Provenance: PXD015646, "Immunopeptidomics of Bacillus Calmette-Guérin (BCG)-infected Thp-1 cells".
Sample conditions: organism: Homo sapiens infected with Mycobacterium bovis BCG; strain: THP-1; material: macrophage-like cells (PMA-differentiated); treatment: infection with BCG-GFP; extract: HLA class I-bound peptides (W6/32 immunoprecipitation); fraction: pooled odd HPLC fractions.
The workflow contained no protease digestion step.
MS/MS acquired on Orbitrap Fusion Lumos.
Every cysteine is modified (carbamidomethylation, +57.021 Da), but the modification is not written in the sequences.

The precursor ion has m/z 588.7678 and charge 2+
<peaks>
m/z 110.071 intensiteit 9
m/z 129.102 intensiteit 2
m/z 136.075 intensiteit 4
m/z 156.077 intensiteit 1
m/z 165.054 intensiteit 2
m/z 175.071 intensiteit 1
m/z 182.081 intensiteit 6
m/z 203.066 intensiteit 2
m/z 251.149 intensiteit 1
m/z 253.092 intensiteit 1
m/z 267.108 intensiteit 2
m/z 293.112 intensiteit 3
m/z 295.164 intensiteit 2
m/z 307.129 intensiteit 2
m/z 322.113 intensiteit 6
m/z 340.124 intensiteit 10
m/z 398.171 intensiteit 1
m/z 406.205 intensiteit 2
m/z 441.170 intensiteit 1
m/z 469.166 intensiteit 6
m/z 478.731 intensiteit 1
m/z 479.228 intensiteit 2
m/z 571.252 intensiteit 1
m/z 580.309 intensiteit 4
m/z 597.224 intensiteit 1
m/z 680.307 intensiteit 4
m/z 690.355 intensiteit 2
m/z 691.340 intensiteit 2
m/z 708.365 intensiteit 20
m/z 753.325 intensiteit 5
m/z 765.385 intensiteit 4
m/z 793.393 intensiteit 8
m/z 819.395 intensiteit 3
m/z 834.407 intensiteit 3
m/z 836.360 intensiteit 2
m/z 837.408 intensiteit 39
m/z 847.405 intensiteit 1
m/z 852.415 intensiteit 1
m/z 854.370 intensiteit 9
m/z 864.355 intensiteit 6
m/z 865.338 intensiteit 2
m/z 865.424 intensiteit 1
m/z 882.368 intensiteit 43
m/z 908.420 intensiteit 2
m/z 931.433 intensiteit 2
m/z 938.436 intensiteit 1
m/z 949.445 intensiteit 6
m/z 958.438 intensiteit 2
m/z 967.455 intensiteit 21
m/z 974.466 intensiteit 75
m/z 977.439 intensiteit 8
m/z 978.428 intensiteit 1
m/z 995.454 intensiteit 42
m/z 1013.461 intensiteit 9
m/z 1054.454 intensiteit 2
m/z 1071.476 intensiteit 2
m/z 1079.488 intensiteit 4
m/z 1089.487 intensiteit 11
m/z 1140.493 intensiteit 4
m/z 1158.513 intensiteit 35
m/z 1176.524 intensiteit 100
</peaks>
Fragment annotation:
182.08  y1 +Y
295.16  y2 +L
580.31  y4 +RE
708.37  y5 +Q
837.41  y6 +E
974.47  y7 +H
1089.49  y8 +D
203.07  b2 +SD
340.12  b3 +H
469.17  b4 +E
597.22  b5 +Q
753.33  b6 +R
882.37  b7 +E
995.45  b8 +L
690.36  y5-H2O
691.34  y5-NH3
819.40  y6-H2O
478.73  y7-H2O^2+
479.23  y7-NH3^2+
1071.48  y8-H2O
322.11  b3-H2O
864.36  b7-H2O
865.34  b7-NH3
977.44  b8-H2O
978.43  b8-NH3
175.07  a2
441.17  a4
854.37  a7
967.46  a8
1176.52  prec
253.09  internal DH
267.11  internal HE
110.07  imm. H
136.08  imm. Y
Proposed peptides: {"SDHEQRELY": 0.99}
Theoretical neutral mass: 1175.5207 Da | Precursor error: +0.3 ppm | Bonds covered: 8 of 8 | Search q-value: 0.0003 | Observed mass: 1175.521 Da | Stretches of unproven order: none